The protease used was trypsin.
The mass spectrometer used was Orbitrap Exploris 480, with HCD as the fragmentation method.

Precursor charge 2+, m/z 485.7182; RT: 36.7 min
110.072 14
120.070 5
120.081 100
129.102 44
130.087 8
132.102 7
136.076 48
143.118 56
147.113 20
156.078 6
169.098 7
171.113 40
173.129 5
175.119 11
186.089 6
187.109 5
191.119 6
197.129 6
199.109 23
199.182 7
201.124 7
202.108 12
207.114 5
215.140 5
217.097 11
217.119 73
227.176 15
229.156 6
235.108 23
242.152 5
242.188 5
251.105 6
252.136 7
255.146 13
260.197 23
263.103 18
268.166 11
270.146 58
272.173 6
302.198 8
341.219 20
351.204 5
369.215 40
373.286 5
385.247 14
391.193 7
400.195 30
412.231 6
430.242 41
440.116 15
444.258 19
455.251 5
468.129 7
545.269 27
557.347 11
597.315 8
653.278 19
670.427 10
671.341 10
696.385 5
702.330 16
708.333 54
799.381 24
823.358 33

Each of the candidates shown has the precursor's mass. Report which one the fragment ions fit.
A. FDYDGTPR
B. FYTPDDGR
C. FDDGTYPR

A

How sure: firm, 99%
Fragment matches:
175.12 y1
272.17 y2
430.24 y4
545.27 y5
708.33 y6
823.36 y7
263.10 b2
255.15 y2-NH3
412.23 y4-H2O
207.11 y4-NH3++
235.11 a2
120.08 imm(F)
136.08 imm(Y)